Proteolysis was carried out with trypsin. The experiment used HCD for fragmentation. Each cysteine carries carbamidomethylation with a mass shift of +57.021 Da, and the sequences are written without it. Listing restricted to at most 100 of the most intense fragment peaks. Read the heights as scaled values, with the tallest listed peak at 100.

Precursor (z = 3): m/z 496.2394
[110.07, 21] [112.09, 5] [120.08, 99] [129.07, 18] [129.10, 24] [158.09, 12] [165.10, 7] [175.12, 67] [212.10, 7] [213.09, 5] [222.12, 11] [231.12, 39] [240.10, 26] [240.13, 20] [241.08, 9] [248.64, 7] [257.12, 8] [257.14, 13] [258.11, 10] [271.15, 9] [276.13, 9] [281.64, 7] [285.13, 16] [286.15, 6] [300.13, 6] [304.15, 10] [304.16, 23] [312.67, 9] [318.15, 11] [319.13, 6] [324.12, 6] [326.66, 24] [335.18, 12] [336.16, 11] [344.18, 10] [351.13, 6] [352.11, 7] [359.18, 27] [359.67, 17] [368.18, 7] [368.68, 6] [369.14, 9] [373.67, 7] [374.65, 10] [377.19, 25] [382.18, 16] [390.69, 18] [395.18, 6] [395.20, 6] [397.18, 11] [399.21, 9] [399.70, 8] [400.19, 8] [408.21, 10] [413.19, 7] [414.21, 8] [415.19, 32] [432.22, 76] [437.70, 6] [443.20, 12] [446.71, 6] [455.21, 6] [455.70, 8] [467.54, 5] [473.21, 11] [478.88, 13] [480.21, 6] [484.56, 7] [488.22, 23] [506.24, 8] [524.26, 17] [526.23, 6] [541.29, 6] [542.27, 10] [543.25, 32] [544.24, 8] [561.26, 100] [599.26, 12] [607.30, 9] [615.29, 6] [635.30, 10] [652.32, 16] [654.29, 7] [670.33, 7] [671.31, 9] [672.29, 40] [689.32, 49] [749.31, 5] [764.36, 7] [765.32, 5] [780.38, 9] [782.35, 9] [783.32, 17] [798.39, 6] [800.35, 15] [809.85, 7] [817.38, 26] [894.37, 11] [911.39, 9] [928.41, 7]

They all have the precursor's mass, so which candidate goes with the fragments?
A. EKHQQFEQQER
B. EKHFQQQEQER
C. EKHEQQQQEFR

EKHFQQQEQER, labeled B.

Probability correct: 99%
Annotated peaks:
ion	m/z
y4	561.26
imm. F	120.08
y3	432.22
y1	175.12
y5	689.32
y5-17	672.29
y4-18	543.25
y3-17	415.19
int. QE-18	240.10
y6	817.38
b3-18	377.19
b5-18(2+)	326.66
y2	304.16
imm. H	110.07
b2-18	240.13
b6-18(2+)	390.69
b4-18	524.26
int. HF	285.13
b5-18	652.32
y6-17	800.35
int. HF-28	257.14
y1-17	158.09
y5-18(2+)	336.16
b4	542.27
int. QE	258.11
y5-18	671.31
int. FQ	276.13
b6-18	780.38
int. QQ	257.12
y3-18	414.21
y4-17	544.24
y6-18(2+)	400.19
b6(2+)	399.70
int. HFQ	413.19
b5	670.33
y7-17	928.41
b3	395.20
y2-18	286.15
b6	798.39
y9(2+)	615.29
b7-17(2+)	455.21
int. KHFQ	541.29
imm. R-17	112.09